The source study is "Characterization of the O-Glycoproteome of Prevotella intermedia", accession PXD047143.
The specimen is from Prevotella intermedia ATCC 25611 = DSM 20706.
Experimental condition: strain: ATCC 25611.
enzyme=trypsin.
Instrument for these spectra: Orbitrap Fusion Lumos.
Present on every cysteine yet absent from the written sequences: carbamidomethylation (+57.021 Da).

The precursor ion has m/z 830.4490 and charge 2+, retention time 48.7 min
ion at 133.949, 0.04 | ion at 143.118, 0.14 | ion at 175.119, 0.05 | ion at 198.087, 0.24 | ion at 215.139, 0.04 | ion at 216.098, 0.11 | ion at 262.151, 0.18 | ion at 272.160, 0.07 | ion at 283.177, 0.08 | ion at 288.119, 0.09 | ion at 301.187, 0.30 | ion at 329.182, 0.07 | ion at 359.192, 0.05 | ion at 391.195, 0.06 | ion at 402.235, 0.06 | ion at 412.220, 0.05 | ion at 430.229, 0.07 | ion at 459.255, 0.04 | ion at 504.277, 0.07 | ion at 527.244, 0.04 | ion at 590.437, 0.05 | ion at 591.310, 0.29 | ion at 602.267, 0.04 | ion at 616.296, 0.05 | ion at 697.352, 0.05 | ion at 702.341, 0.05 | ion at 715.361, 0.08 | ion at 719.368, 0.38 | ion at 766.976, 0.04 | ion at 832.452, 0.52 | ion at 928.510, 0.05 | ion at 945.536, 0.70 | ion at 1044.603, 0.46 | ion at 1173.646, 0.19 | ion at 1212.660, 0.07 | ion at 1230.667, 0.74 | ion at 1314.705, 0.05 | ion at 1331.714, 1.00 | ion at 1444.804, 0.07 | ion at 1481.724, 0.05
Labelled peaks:
| m/z | ion |
|---|---|
| 175.119 | y1 |
| 262.151 | y2 |
| 391.195 | y3 |
| 504.277 | y4 |
| 591.310 | y5 |
| 719.368 | y6 |
| 832.452 | y7 |
| 945.536 | y8 |
| 1044.603 | y9 |
| 1173.646 | y10 |
| 1230.667 | y11 |
| 1331.714 | y12 |
| 1444.804 | y13 |
| 216.098 | b3 |
| 329.182 | b4 |
| 430.229 | b5 |
| 616.296 | b7 |
| 715.361 | b8 |
| 702.341 | y6-NH3 |
| 928.510 | y8-NH3 |
| 1212.660 | y11-H2O |
| 198.087 | b3-H2O |
| 412.220 | b5-H2O |
| 697.352 | b8-H2O |
| 301.187 | a4 |
| 402.235 | a5 |
| 215.139 | internal IT |
| 272.160 | internal GIT |
| 288.119 | internal TGE |
| 359.192 | internal SGIT |
Peptide call: ASGITGEVLLQSLESR (very strong)
Modifications: none
Chemical formula: C70H122N20O26
Calculated monoisotopic mass: 1658.8839 Da
Precursor mass error: -0.3 ppm
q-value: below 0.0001
Source protein: Small ribosomal subunit protein uS4 (rpsD, A0A0H5BM77)
Organism: Prevotella intermedia
Neutral mass: 1658.883 Da